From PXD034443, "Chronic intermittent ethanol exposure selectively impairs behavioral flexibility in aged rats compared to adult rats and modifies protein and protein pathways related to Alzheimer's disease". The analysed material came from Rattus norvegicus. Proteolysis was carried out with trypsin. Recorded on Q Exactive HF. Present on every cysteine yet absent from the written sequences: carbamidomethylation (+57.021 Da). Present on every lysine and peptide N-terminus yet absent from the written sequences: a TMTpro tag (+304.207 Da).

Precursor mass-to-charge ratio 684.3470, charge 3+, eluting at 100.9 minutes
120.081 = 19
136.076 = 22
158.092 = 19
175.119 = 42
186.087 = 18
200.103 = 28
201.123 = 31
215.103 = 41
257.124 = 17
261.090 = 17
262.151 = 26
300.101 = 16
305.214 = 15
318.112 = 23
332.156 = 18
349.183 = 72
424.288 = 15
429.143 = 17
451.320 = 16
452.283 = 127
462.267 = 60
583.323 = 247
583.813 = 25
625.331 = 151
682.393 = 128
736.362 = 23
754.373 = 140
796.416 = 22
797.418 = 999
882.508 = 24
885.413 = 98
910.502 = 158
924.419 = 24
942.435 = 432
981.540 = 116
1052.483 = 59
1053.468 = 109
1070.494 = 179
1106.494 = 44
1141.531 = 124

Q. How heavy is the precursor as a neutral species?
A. 2050.019 Da, which is the difference m/z − 1.00728 multiplied by 3.

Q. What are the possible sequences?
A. FMVDIAQGMEYLSSR (0.99)

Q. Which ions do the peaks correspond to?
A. b4 = 797.418, y8 = 942.435, b2 = 583.323, y9 = 1070.494, b5 = 910.502, y5 = 625.331, y6 = 754.373, b3 = 682.393, b1 = 452.283, y10 = 1141.531, b6 = 981.540, y9-NH3 = 1053.468, y7 = 885.413, y3 = 349.183, y4 = 462.267, y9-H2O = 1052.483, y1 = 175.119, internal-VD = 215.103, internal-LS = 201.123, internal-AQ = 200.103, y2 = 262.151, y8-H2O = 924.419, a5 = 882.508, y6-H2O = 736.362, internal-GME = 318.112, imm(Y) = 136.076, y1-NH3 = 158.092, imm(F) = 120.081, y3-NH3 = 332.156, internal-QG = 186.087, internal-AQG = 257.124, internal-ME = 261.090, internal-GME-H2O = 300.101, tag ion = 305.214, a1 = 424.288

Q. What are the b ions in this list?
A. b1, b2, b3, b4, b5 and b6.

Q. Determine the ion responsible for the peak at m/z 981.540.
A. At m/z 981.540: b6, corresponding to the first 6 residues (FMVDIA), charge 1+.